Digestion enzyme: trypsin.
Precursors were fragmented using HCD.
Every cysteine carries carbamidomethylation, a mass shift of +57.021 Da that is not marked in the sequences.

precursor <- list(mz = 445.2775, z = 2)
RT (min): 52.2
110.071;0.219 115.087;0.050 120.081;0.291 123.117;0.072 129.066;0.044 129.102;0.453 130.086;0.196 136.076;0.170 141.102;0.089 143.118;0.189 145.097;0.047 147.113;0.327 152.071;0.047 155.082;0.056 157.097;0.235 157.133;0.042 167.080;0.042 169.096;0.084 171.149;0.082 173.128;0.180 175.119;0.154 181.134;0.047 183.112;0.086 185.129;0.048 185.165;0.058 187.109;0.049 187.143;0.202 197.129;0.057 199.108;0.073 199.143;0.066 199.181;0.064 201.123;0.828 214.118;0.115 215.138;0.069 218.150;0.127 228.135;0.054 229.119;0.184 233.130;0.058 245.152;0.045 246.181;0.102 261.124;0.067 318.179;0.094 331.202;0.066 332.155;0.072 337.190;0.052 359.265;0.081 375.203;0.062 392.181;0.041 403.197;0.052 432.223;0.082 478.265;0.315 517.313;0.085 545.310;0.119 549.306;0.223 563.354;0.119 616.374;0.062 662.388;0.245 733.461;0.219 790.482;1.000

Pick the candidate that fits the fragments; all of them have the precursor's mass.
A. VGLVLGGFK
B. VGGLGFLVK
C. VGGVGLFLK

Answer: B (VGGLGFLVK).

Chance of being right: 99%
Annotation: 120.081: immonium F; 129.102: a2; 130.086: y1-NH3; 147.113: y1; 157.097: b2; 214.118: b3; 228.135: GGL internal; 246.181: y2; 318.179: LGF internal; 359.265: y3; 375.203: GLGF internal; 563.354: y5; 733.461: y7; 790.482: y8